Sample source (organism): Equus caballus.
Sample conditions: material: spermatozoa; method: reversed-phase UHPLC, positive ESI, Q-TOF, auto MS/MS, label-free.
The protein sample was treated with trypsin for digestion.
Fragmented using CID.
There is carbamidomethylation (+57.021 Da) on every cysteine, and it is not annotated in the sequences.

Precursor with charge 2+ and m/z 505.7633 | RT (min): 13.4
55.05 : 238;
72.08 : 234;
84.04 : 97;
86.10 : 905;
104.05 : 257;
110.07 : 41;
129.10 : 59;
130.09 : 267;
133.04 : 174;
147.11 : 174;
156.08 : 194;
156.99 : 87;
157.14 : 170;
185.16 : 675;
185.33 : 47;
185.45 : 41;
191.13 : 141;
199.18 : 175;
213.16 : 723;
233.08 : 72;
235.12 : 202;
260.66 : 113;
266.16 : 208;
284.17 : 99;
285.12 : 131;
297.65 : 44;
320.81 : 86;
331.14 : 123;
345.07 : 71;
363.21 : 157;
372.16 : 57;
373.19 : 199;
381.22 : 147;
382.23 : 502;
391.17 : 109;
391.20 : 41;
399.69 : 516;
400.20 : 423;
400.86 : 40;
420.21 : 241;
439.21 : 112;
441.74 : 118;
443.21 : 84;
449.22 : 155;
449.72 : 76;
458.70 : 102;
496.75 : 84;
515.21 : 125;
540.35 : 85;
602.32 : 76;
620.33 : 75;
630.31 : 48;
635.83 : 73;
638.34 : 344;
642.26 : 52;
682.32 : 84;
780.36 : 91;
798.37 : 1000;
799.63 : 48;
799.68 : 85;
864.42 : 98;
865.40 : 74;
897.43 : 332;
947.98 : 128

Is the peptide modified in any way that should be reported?
No, none.

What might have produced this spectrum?
  LVCAWPHK (confident)

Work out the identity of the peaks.
Imm-V 72.08 | Imm-L/I 86.10 | Imm-H 110.07 | y1-H2O 129.10 | y1-NH3 130.09 | Imm-C(cam) 133.04 | y1 147.11 | a2 185.16 | b2 213.16 | int(PH) 235.12 | y2-H2O 266.16 | y2 284.17 | y3-H2O 363.21 | b3 373.19 | y3 381.22 | y6-NH3²⁺ 391.17 | y6²⁺ 399.69 | y7²⁺ 449.22 | precursor-H2O²⁺ 496.75 | int(CAWP) 515.21 | b5 630.31 | y5 638.34 | y6 798.37 | b7 864.42 | y7 897.43

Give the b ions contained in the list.
b2, b3, b5 and b7.

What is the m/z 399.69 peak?
Identity of m/z 399.69: y6²⁺ - the last 6 residues (CAWPHK), charge 2+.

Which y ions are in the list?
y1, y2, y3, y5, y6 and y7.

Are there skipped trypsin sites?
Zero missed sites.